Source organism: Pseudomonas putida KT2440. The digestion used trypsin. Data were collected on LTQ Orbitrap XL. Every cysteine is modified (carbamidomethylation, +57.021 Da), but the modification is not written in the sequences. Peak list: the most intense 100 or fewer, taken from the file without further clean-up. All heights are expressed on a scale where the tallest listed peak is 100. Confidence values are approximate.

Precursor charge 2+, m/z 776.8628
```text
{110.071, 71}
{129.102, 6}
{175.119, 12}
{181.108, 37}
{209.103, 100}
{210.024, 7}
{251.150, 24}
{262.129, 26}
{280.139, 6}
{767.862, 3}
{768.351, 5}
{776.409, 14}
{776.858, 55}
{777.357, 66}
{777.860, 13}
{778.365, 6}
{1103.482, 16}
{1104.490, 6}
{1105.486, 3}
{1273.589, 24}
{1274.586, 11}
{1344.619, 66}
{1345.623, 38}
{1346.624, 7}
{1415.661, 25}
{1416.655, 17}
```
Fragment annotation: [(175.119, "y1"), (1103.482, "y8"), (1273.589, "y10"), (1344.619, "y11"), (1415.661, "y12"), (209.103, "b2"), (280.139, "b3"), (262.129, "b3-H2O"), (181.108, "a2"), (767.862, "parent-H2O++"), (768.351, "parent-NH3++"), (776.858, "parent++"), (110.071, "immonium H"), (777.357, "parent++ iso1"), (777.860, "parent++ iso2"), (778.365, "parent++ iso3"), (1104.490, "y8 iso1"), (1105.486, "y8 iso2"), (1274.586, "y10 iso1"), (1345.623, "y11 iso1"), (1346.624, "y11 iso2"), (1416.655, "y12 iso1")]
Peptide: HAAGIEECLAYYR
Confidence: probable
Chemical formula: C68H101N19O21S | Calculated monoisotopic mass: 1551.7140 Da | Precursor mass error: -1.9 ppm | Intensity explained: 92% | Bonds covered: 5 of 12 | Protein: DNA ligase (ligA, Q88F25) | Position in protein: 257-269 | Taxon: Pseudomonas putida | Order not fixed by the main ion series: G4-I5, E6-Y12